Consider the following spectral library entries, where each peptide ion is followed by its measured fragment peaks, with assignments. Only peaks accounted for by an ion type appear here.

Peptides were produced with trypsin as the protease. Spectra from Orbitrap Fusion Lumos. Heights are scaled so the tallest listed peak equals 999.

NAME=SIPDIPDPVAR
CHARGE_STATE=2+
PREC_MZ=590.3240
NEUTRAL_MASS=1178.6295
mz | Relative | annotation
:-: | :-: | :-:
654.359 | 999 | y6
442.279 | 574 | y4
173.129 | 347 | a2
326.172 | 286 | internal-IPD
979.524 | 248 | y9
490.264 | 214 | y9^2
767.445 | 169 | y7
882.465 | 122 | y8
298.178 | 118 | b3
201.124 | 80 | b2
327.682 | 74 | y6^2
557.309 | 67 | y5
183.114 | 25 | b2-H2O
Match confidence: 0.99

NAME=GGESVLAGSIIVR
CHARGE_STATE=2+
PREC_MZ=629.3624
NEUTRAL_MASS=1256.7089
mz | Relative | annotation
:-: | :-: | :-:
828.532 | 999 | y8
715.448 | 891 | y7
644.412 | 668 | y6
313.115 | 263 | b4-H2O
927.603 | 182 | y9
412.184 | 176 | b5-H2O
1014.632 | 126 | y10
244.093 | 125 | b3
331.126 | 103 | b4
175.119 | 91 | y1
402.202 | 87 | a5
430.192 | 81 | b5
587.389 | 79 | y5
Match confidence: 0.99